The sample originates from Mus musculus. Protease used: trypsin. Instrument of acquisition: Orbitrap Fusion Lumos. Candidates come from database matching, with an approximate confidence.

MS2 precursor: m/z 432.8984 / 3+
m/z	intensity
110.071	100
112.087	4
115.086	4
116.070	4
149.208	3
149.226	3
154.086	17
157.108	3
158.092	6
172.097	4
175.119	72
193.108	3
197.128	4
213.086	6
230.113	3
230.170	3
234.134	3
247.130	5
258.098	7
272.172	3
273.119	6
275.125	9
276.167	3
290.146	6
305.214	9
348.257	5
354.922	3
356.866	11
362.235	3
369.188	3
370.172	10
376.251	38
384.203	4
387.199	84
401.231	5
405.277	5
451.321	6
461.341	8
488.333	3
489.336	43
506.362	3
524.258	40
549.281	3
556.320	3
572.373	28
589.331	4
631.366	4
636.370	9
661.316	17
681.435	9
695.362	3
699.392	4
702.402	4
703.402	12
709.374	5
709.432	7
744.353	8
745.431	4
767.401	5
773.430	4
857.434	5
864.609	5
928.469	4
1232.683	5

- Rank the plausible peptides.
  (tmtpro)-ALM(ox)HHPDR
Estimated confidence: near certain, 99%

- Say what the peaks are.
  imm H 110.071, imm R-NH3 112.087, y1-H2O 157.108, y1-NH3 158.092, y1 175.119, int(PD) 213.086, int(HH-CO) 247.130, y2-NH3 273.119, int(HH) 275.125, y2 290.146, tag ion 305.214, a1 348.257, y3-H2O 369.188, y3-NH3 370.172, b1 376.251, y3 387.199, a2 461.341, b2 489.336, y4 524.258, b3-CH4SO 572.373, b3 636.370, y5 661.316, b4-CH4SO 709.432, y6-CH4SO 744.353, a4 745.431, b4 773.430, y7-CH4SO 857.434

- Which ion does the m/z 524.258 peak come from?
  m/z 524.258 represents y4, namely the last 4 residues (HPDR), charge 1+.

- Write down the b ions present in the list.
  b1, b2, b3 and b4.

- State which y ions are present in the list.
  y1, y2, y3, y4 and y5.